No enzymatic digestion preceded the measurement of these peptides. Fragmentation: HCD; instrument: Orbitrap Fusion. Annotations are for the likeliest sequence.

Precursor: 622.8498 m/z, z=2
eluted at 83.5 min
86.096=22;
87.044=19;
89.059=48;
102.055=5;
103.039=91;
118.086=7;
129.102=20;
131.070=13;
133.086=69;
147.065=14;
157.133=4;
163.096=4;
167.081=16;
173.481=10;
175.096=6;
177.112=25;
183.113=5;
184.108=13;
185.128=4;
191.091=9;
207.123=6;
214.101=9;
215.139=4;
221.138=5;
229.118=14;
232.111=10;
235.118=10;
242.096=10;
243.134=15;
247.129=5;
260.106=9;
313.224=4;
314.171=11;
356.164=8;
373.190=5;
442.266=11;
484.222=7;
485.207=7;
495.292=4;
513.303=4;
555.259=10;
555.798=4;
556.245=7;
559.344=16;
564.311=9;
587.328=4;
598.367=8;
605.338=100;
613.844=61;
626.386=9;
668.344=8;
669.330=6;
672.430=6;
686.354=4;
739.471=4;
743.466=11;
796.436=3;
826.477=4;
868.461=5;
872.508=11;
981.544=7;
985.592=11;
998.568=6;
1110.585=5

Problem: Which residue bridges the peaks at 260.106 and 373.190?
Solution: The peaks are 113.084 apart, matching leucine or isoleucine (L/I) with residue mass 113.084.

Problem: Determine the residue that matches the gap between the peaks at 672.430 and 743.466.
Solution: gap=71.036; residue=alanine (A); residue mass=71.037

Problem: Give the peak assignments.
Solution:
mz,ion
118.086,y1+ +V
247.129,y2+ +E
559.344,y5+ +KAL
672.430,y6+ +I
743.466,y7+ +A
872.508,y8+ +E
985.592,y9+ +L
260.106,b2+ +QM
373.190,b3+ +L
686.354,b6+ +EAI
998.568,b9+ +KAL
564.311,b10++ +E
229.118,y2-H2O+
242.096,b2-H2O+
356.164,b3-NH3+
484.222,b4-H2O+
485.207,b4-NH3+
555.259,b5-H2O+
556.245,b5-NH3+
668.344,b6-H2O+
669.330,b6-NH3+
796.436,b7-H2O+
868.461,b8-NH3+
981.544,b9-NH3+
1110.585,b10-NH3+
555.798,b10-NH3++
232.111,a2+
613.844,p-H2O++
313.224,int(AIK)
314.171,int(LEA)
442.266,int(EAIK)
86.096,imm L/I
102.055,imm E

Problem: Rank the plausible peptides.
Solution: QMLEAIKALEV (0.99)

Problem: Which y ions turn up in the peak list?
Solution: y1, y2, y5, y6, y7, y8 and y9.